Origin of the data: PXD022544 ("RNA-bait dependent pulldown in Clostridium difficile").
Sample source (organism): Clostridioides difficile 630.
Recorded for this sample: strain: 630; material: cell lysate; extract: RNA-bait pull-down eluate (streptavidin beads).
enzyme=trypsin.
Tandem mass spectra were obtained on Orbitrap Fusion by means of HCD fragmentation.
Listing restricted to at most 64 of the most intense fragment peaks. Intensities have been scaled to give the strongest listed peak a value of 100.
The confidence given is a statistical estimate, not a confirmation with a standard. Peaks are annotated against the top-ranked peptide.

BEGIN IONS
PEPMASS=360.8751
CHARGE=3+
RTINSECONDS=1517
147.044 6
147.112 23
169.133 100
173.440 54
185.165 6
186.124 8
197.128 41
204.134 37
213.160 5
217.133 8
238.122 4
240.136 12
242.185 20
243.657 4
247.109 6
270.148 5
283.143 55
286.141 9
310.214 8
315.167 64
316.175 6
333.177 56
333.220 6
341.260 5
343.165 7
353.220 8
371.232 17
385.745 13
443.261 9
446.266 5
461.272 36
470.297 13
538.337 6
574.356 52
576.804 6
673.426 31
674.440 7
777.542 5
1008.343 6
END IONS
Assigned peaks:
147.11  y1
204.13  y2
333.18  y3
461.27  y4
574.36  y5
673.43  y6
385.75  y7^2
186.12  y2-18
315.17  y3-18
443.26  y4-18
283.14  a2
169.13  internal PV-28
185.17  internal VL-28
197.13  internal PV
213.16  internal VL
242.19  internal LK
310.21  internal PVL
353.22  internal LKE-18
371.23  internal LKE
470.30  internal VLKE
ID: YFPVLKEGK
Reliability: very high
Not ruled out: -
Modifications: none; Chemical formula: C53H81N11O13; Precursor error: +1.8 ppm; Explained intensity: 79%; Taxon: Clostridioides difficile; Residues whose order the peaks leave open: Y1-F2